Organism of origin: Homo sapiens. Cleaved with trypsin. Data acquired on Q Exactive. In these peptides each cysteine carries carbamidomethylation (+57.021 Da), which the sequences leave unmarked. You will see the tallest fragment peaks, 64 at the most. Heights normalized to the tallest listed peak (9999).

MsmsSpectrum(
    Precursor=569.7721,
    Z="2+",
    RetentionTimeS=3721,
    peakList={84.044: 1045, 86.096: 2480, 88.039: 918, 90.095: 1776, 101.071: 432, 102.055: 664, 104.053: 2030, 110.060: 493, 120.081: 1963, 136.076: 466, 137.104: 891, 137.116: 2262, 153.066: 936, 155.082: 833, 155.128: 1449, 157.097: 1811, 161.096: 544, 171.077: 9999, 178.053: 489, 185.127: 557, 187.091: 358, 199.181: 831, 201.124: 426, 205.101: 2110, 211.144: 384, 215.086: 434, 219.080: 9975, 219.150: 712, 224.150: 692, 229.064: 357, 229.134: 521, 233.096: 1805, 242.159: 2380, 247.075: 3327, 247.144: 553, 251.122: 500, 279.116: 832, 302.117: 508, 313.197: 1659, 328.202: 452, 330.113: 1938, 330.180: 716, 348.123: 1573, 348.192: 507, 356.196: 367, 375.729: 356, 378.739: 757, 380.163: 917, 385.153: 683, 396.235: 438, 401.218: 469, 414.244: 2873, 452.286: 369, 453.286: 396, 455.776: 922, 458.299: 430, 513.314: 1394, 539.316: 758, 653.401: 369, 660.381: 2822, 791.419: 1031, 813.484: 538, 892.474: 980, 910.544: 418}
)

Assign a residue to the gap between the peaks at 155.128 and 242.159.
They sit 87.031 apart, and that matches serine (S) (residue mass 87.032).

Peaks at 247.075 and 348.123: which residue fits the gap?
Measured gap 101.048 versus residue mass 101.048: a match to threonine (T).

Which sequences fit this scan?
DMTMFVTASK[+8.0142] 99%

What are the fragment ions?
88.039  a1
104.053  imm M
120.081  imm F
137.116  y1-H2O
155.128  y1
201.124  int(VT)
205.101  int(MT-CO)
215.086  int(MT-H2O)
219.080  a2
219.150  int(FV-CO)
224.150  y2-H2O
229.064  b2-H2O
233.096  int(MT)
242.159  y2
247.075  b2
247.144  int(FV)
251.122  int(MF-CO)
279.116  int(MF)
313.197  y3
330.113  b3-H2O
330.180  int(FVT-H2O)
348.123  b3
348.192  int(FVT)
380.163  int(TMF)
396.235  y4-H2O
414.244  y4
513.314  y5
660.381  y6
791.419  y7
892.474  y8

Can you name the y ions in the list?
y1, y2, y3, y4, y5, y6, y7 and y8.

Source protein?
Eukaryotic translation initiation factor 3 subunit I (EIF3I, Q13347), residues 199 to 208.

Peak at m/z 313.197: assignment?
The ion y3 gives the peak at m/z 313.197; it corresponds to the last 3 residues (ASK), charge 1+.

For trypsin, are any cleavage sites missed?
No.